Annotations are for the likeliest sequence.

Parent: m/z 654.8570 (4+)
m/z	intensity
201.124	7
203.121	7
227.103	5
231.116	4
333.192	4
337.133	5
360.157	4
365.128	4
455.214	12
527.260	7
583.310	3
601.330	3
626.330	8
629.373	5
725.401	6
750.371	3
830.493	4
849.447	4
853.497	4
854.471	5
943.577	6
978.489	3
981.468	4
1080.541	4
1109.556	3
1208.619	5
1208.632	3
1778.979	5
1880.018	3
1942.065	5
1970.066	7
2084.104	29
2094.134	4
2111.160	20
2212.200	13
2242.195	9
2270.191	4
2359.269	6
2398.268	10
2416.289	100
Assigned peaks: 333.192 (y2 +WK) | 2111.160 (y17) | 2212.200 (y18 +T) | 2359.269 (y19 +F) | 2416.289 (y20 +G) | 201.124 (b2 +SL) | 2094.134 (y17-NH3) | 2398.268 (y20-H2O)
Possible sequences:
#1 SLGFTPYLRQAGSIRYIFVNWK, probability 0.60

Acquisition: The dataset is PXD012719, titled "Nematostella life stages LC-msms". In terms of species, the sample is from Nematostella vectensis. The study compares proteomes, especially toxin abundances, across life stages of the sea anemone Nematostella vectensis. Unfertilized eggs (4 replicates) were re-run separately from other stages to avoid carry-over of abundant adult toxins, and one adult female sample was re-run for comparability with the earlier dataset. Enzyme: trypsin. Spectra were acquired on Q Exactive. Processing: isotope clusters collapsed and converted to charge 1; other peaks left as measured.